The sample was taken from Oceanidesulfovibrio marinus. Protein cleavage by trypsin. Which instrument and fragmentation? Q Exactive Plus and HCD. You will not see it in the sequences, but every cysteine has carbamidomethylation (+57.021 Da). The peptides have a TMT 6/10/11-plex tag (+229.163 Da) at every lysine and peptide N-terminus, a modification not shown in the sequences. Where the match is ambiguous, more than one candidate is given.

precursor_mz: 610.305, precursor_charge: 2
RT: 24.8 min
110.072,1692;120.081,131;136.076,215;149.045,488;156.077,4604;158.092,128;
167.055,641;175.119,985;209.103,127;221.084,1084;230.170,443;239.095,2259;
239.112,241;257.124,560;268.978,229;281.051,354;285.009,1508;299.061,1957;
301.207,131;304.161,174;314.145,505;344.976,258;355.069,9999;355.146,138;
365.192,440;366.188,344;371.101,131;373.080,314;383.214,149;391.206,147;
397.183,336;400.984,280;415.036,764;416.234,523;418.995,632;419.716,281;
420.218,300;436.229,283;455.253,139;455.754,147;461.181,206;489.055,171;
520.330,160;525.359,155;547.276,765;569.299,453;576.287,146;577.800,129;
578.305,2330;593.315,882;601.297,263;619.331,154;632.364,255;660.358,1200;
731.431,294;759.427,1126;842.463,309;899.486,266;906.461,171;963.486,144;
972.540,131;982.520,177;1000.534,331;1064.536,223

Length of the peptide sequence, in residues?
The peptide is 9 residues long.

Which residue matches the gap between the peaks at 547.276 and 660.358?
The spacing of 113.082 matches leucine or isoleucine (L/I), whose residue mass is 113.084.

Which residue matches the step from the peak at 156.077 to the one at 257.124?
It works out to 101.047, which fits threonine (T) (residue mass 101.048).

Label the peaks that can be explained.
110.072 = immonium H, 156.077 = y1, 230.170 = cleaved tag, 239.112 = y2-H2O, 257.124 = y2, 301.207 = b1, 314.145 = y3, 397.183 = y4-CH4SO, 416.234 = b2, 461.181 = y4, 547.276 = b3, 578.305 = p-CH4SO^2, 601.297 = p-H2O^2, 632.364 = a4, 660.358 = b4, 731.431 = a5, 759.427 = b5, 842.463 = b6-CH4SO, 899.486 = b7-CH4SO, 906.461 = b6, 963.486 = b7, 1000.534 = b8-CH4SO, 1064.536 = b8

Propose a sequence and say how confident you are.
{"ADMIVM[Oxidation]GTH": "99%"}

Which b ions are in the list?
b1, b2, b3, b4, b5, b6, b7 and b8.

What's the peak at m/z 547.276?
m/z 547.276, ion b3, the first 3 residues (ADM), charge 1+.